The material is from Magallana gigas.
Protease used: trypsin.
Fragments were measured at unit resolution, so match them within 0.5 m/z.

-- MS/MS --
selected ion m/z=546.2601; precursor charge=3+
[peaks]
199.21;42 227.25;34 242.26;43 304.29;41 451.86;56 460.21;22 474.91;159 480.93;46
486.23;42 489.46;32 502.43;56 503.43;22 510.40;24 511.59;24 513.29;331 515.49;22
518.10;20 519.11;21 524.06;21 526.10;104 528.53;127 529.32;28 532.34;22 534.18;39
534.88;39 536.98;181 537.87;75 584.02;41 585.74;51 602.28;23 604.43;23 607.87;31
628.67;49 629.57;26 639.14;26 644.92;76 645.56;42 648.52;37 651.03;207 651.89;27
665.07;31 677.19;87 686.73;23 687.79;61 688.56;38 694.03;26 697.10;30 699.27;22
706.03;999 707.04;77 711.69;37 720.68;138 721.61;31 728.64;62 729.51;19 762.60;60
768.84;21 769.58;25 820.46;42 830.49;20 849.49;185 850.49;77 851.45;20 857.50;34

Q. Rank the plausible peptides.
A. LIDEYSTDDTSHIK (confidence 0.99)

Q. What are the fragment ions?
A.
y12^2: 706.03
b2: 227.25

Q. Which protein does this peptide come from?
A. Dystrophin (A0A8W8JFQ6), residues 2726 to 2739 (not unique: other genes encoding it, 1).

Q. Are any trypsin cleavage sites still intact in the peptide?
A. None.

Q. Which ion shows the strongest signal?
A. m/z 706.03 is due to y12^2, that is, the last 12 residues (DEYSTDDTSHIK), charge 2+.

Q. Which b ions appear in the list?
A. b2.